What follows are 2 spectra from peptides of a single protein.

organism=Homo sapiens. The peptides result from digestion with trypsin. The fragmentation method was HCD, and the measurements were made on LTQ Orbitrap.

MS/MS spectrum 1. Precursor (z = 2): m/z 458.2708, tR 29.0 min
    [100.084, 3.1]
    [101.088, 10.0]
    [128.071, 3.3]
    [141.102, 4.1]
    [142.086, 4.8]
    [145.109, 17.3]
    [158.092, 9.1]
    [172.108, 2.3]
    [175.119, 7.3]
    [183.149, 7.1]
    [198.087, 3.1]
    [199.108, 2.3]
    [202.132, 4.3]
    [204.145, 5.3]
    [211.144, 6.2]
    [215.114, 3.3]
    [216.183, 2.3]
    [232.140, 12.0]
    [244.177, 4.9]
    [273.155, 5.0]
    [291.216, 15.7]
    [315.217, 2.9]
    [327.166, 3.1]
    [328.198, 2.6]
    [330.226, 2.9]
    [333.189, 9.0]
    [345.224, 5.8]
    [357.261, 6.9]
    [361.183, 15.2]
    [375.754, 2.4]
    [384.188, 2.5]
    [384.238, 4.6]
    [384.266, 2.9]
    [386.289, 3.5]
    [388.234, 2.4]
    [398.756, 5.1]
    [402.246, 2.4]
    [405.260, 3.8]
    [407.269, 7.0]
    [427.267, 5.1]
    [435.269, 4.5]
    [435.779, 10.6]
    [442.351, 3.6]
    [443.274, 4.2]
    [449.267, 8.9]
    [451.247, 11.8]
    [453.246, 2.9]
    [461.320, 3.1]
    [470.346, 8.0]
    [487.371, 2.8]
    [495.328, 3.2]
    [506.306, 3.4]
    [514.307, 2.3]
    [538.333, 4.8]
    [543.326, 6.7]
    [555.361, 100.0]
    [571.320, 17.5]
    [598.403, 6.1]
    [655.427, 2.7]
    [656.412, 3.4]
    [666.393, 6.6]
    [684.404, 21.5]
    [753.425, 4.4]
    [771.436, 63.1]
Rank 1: (itraq4)-SEPLIGR
How sure: 0.90
Identified fragments: y1 175.12; y3 345.22; y5 555.36; b1 232.14; b2 361.18; b4 571.32; b5 684.40; y1-17 158.09; y2-17 215.11; y3-17 328.20; y5-17 538.33; b5-18 666.39; a1 204.15; a2 333.19; a4 543.33; a5 656.41; precursor-18^2+ 449.27; int(PL-28) 183.15; int(PL) 211.14; cleaved tag 145.11

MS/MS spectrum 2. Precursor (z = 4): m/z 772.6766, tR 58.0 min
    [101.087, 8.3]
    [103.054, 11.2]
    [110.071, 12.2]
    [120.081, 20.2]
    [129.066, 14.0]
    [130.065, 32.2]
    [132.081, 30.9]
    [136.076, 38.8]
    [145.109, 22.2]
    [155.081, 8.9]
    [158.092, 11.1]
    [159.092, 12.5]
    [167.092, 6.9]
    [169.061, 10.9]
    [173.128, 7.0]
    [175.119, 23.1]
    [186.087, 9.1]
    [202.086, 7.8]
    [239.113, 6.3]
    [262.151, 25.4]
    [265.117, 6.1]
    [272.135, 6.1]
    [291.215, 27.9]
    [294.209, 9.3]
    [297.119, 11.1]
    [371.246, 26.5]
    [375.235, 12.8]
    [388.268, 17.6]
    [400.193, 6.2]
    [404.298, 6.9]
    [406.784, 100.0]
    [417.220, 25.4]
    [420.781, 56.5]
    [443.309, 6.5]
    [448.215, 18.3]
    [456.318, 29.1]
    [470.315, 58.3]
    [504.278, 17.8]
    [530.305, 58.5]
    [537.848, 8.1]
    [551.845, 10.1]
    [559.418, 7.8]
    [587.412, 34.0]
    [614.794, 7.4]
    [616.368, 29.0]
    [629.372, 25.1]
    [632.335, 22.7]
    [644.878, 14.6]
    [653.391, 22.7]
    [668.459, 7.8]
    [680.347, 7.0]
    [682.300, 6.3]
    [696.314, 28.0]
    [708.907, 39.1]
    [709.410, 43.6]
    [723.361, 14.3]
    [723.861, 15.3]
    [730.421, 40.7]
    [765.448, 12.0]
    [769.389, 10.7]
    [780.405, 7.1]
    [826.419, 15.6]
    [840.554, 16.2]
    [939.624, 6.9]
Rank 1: (itraq4)-GLK(itraq4)PGVVYEGQLISIQQYGHQEVTR
How sure: 0.99
Identified fragments: y1 175.12; y3 375.24; y4 504.28; y5 632.34; y6 769.39; y7 826.42; y12^2+ 723.36; b3 587.41; b3^2+ 294.21; b5^2+ 371.25; b6 840.55; b6^2+ 420.78; b7 939.62; b7^2+ 470.32; b8^2+ 551.85; b9^2+ 616.37; b10^2+ 644.88; b11^2+ 708.91; b12^2+ 765.45; y1-17 158.09; y10-17^2+ 614.79; a3 559.42; imm(H) 110.07; imm(Y) 136.08; cleaved tag 145.11; b11^2+ M+1 709.41; y12^2+ M+1 723.86

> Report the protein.
Fibronectin (FN1, P02751).